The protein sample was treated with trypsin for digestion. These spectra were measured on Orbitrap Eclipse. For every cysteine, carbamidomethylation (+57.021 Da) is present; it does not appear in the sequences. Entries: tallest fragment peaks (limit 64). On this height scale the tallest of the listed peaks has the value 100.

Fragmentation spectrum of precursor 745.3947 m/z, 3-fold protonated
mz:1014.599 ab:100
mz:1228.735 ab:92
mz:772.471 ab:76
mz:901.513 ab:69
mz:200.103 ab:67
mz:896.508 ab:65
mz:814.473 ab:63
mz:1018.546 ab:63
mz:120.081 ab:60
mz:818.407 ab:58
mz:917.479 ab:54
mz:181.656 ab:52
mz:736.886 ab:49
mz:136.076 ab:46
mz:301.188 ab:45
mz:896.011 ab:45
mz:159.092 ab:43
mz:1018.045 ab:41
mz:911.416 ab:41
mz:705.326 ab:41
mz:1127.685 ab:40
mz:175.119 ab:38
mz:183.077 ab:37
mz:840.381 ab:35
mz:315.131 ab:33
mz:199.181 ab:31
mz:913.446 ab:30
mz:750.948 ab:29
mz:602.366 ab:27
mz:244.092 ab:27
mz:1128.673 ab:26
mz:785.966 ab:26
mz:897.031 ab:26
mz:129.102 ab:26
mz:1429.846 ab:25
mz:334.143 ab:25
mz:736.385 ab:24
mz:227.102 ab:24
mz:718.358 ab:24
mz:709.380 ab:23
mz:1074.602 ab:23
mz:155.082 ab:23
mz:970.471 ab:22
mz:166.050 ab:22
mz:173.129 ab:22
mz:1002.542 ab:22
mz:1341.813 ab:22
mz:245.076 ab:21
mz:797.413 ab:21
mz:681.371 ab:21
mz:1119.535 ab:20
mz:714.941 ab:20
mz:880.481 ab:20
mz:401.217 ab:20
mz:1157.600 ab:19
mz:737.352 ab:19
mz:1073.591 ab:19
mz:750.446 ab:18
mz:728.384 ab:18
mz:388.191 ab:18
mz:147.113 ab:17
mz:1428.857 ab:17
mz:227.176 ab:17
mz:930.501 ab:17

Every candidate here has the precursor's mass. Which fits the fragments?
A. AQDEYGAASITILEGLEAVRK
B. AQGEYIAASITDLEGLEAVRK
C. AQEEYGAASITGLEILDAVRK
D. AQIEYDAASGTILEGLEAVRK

The answer is AQDEYGAASITILEGLEAVRK, option A.

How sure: 99%
Fragment annotation:
m/z 129.102: y1-H2O
m/z 136.076: immonium Y
m/z 147.113: y1
m/z 183.077: b2-NH3
m/z 200.103: b2
m/z 315.131: b3
m/z 602.366: y5
m/z 750.446: y14++
m/z 750.948: y14++ 13C
m/z 772.471: y7
m/z 785.966: y15++
m/z 814.473: y16++
m/z 896.011: y17++
m/z 896.508: y17++ 13C
m/z 901.513: y8
m/z 1014.599: y9
m/z 1018.045: y19++
m/z 1018.546: y19++ 13C
m/z 1127.685: y10
m/z 1228.735: y11
m/z 1341.813: y12
m/z 1428.857: y13